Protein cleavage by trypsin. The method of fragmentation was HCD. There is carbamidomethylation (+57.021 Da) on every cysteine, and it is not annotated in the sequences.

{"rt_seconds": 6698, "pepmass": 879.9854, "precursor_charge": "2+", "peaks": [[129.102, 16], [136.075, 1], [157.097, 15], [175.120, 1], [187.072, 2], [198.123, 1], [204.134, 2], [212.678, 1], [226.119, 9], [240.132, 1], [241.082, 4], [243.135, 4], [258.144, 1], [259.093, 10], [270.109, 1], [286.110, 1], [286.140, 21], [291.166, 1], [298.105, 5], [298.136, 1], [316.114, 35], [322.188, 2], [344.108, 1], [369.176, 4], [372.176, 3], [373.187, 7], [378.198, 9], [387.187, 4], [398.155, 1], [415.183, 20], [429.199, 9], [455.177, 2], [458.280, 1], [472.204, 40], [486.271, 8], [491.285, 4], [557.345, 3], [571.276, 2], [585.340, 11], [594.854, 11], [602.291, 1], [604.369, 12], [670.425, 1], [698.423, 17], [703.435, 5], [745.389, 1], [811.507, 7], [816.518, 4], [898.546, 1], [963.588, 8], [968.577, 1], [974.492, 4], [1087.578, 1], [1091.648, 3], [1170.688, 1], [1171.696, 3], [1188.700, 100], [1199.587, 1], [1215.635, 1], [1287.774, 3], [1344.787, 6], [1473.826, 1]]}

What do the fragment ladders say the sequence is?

The precursor at m/z 879.9854, charge 2+, has a neutral mass of 1757.956 Da.

From a start of water plus a proton (19.018), the y ions read from the C-terminal end:
y2 204.134: +185.116 = a gap (could be G + K, in either order)
y3 291.166: +87.032 = S
y4 378.198: +87.032 = S
y5 491.285: +113.087 = L/I
y6 604.369: +113.084 = L/I
y7 703.435: +99.066 = V
y8 816.518: +113.083 = L/I
y9 963.588: +147.070 = F
y10 1091.648: +128.060 = Q
y11 1188.700: +97.052 = P
y12 1287.774: +99.074 = V
y13 1344.787: +57.013 = G
y14 1473.826: +129.039 = E
Whole peptide (MH+) minus the last y ion: 285.14 = a gap (could be E + R, or V + W, in either order)

We read the b series from the N-terminus, starting from a proton (1.007):
b(n) 157.097: +156.090 = a gap (could be R, or G + V, in either order)
b(n) 286.140: +129.043 = E
b(n) 415.183: +129.043 = E
b(n) 472.204: +57.021 = G
b(n) 571.276: +99.072 = V

Combined: (156.090 Da)EEGVPQFLVLLSS(185.116 Da). These steps give only the mass of each gap. Any L could be I.

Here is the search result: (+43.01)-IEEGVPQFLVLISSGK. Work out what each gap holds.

156.090: (+43.01)-I, 156.090 by calculation
185.116: GK, 185.116 by calculation
The peptide's calculated mass is 1757.956 Da.

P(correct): 0.99
Interpreted peaks:
| m/z | ion |
|---|---|
| 204.134 | y2 +GK |
| 291.166 | y3 +S |
| 378.198 | y4 +S |
| 491.285 | y5 +I |
| 604.369 | y6 +L |
| 703.435 | y7 +V |
| 816.518 | y8 +L |
| 963.588 | y9 +F |
| 1091.648 | y10 +Q |
| 1188.700 | y11 +P |
| 594.854 | y11(2+) |
| 1287.774 | y12 +V |
| 1344.787 | y13 +G |
| 1473.826 | y14 +E |
| 157.097 | b1 +(+43.01)-I |
| 286.140 | b2 +E |
| 415.183 | b3 +E |
| 472.204 | b4 +G |
| 571.276 | b5 +V |
| 1170.688 | y11-18 |
| 129.102 | a1 |
| 258.144 | a2 |
| 387.187 | a3 |
| 187.072 | int EG |
| 198.123 | int PQ-28 |
| 226.119 | int PQ |
| 241.082 | int EE-18 |
| 259.093 | int EE |
| 298.105 | int EEG-18 |
| 316.114 | int EEG |
| 373.187 | int PQF |
| 486.271 | int PQFL |
| 585.340 | int PQFLV |
| 698.423 | int PQFLVL |